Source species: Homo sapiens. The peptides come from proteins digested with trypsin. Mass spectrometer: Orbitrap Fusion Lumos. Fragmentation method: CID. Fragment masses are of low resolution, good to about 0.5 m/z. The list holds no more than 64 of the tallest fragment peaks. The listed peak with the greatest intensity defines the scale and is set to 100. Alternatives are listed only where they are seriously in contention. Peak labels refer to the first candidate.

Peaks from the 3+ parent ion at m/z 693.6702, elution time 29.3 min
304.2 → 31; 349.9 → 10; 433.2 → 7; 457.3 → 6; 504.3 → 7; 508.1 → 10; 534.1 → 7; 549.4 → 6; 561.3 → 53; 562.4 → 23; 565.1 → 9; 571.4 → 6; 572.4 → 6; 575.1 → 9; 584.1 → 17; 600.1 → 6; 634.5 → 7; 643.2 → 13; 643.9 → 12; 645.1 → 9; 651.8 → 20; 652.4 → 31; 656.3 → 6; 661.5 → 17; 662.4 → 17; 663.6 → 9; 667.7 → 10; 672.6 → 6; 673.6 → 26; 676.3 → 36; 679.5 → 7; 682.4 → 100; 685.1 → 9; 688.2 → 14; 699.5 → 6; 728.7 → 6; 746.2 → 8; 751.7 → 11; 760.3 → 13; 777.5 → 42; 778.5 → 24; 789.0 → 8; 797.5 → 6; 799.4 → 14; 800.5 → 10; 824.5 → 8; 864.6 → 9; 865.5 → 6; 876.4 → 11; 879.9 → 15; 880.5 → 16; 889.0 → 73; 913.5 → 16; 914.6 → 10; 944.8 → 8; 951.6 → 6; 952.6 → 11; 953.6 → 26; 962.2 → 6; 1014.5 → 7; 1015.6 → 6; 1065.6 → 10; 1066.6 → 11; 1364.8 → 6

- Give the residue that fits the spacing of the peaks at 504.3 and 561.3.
  The match is glycine (G): gap 57.0, residue mass 57.0.

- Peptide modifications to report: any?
  Yes. To report: a TMT 6/10/11-plex tag on the N-terminus.

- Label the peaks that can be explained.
  y2 304.2
y6++ 349.9
y3 433.2
y8++ 457.3
y4 504.3
y9++ 508.1
b3 549.4
y5 561.3
y5 M+1 562.4
y10++ 565.1
b9-H2O++ 575.1
b9++ 584.1
a4 634.5
y12++ 651.8
b4 662.4
b4 M+1 663.6
b11-H2O++ 682.4
b12++ 760.3
b5 777.5
b5 M+1 778.5
y7 799.4
b6 864.6
b6 M+1 865.5
y8 913.5
y8 M+1 914.6
b7 951.6
y9 1014.5
b8 1065.6

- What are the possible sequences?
  (+229.16)-VYGIDSSNTNTHGAEER 99%

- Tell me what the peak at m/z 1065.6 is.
  The m/z 1065.6 peak is b8, meaning the first 8 residues (VYGIDSSN), charge 1+.

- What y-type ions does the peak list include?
  y2, y3, y4, y5, y6, y7, y8, y9, y10 and y12.

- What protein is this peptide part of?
  Probable methyltransferase-like protein 25 (METTL25, Q8N6Q8), residues 200 to 216.

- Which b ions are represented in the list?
  b3, b4, b5, b6, b7, b8, b9 and b12.